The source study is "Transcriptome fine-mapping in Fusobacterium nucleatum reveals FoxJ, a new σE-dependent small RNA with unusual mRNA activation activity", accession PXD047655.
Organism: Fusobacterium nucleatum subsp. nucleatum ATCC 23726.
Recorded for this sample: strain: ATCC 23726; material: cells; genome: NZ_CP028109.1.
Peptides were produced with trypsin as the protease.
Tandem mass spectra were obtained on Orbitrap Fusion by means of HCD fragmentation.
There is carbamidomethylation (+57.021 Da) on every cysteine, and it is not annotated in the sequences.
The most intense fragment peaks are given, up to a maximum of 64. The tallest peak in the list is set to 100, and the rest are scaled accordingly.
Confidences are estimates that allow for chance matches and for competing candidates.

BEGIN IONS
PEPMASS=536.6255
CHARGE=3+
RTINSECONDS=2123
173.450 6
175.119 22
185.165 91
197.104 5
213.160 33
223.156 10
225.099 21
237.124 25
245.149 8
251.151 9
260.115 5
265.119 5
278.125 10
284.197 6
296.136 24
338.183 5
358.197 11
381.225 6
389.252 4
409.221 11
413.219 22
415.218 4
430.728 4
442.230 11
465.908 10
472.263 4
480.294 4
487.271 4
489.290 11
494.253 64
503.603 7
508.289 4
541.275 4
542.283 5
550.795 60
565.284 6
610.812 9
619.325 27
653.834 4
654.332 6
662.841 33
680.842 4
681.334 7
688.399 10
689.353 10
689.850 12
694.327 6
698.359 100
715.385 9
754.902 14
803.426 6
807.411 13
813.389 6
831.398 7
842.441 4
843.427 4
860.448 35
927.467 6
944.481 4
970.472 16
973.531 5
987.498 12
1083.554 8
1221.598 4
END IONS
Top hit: VIASHIGTNPETGRR
Reliability: almost certain, 99%
Mods: none; Chemical formula: C67H114N24O22; Theoretical neutral mass: 1606.8540 Da; Precursor mass error: +0.4 ppm; Matched intensity: 78%; Cleavages seen: 11 of 14; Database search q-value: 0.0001; Neutral mass: 1606.855 Da; Stretches of unproven order: G7-T8, P10-E11, G13-R14
Fragment assignments: {"y1": 175.12, "a2": 185.17, "int(SH-CO)": 197.10, "b2": 213.16, "int(HI-CO)": 223.16, "int(SH)": 225.10, "y4++": 245.15, "int(HI)": 251.15, "int(ASH-H2O)": 278.13, "b3": 284.20, "int(ASH)": 296.14, "int(SHI)": 338.18, "y6++": 358.20, "int(IASH)": 409.22, "y7++": 415.22, "y12+++": 442.23, "y13+++": 465.91, "y4-NH3": 472.26, "a5": 480.29, "y4": 489.29, "y9++": 494.25, "y14+++": 503.60, "b5": 508.29, "int(PETGR)": 541.28, "y10-NH3++": 542.28, "y10++": 550.80, "b12++": 610.81, "y11++": 619.33, "y12-H2O++": 653.83, "y12-NH3++": 654.33, "y12++": 662.84, "y13-H2O++": 689.35, "y13-NH3++": 689.85, "y13++": 698.36, "y6": 715.39, "y14++": 754.90, "y9-NH3": 970.47, "y9": 987.50, "y10-NH3": 1083.55}